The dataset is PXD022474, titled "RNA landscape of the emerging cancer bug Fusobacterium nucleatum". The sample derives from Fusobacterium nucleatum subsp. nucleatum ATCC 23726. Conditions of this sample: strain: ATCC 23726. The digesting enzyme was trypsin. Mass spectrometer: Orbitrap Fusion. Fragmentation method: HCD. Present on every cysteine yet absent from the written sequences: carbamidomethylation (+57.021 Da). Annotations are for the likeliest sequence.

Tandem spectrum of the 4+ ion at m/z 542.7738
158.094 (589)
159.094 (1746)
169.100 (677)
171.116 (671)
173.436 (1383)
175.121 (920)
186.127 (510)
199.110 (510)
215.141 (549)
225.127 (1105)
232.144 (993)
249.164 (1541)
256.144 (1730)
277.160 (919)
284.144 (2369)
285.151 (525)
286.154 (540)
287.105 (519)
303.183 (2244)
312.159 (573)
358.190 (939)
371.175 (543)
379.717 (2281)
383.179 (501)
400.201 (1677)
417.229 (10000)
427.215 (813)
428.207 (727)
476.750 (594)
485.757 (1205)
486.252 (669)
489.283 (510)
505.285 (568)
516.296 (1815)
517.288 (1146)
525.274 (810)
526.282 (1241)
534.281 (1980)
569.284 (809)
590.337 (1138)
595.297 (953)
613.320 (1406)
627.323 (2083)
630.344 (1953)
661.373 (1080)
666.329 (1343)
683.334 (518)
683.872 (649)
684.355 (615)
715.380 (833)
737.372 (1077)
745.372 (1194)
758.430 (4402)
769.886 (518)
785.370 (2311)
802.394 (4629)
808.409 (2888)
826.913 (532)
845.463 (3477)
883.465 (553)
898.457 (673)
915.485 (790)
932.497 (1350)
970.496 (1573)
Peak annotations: y1-17 (158.09); imm W (159.09); int(PA) (169.10); int(LG) (171.12); y1 (175.12); y2 (232.14); int(PW) (284.14); y3-17 (286.15); int(GDN) (287.11); y3 (303.18); b6(2+) (358.19); int(SPW) (371.18); y4-17 (400.20); y4 (417.23); b9-18(2+) (476.75); b9(2+) (485.76); y5 (516.30); b10-18(2+) (525.27); b10(2+) (534.28); int(PWLGD) (569.28); y6-17 (613.32); b11(2+) (627.32); y6 (630.34); b12(2+) (683.87); b6 (715.38); y7 (745.37); b14(2+) (769.89); y8-17 (785.37); y8 (802.39); b15(2+) (826.91); b8 (883.47); y9-17 (898.46); y9 (915.49); b9 (970.50)
Potential peptides:
1) TP[+15.9949]KKEDPASPWLGDNVNAGR: 55%
2) TPKKEDP[+15.9949]ASPWLGDNVNAGR: 10%
3) none of these: 35%
Too few site-determining ions to place the modification firmly.
Neutral mass: 2167.066 Da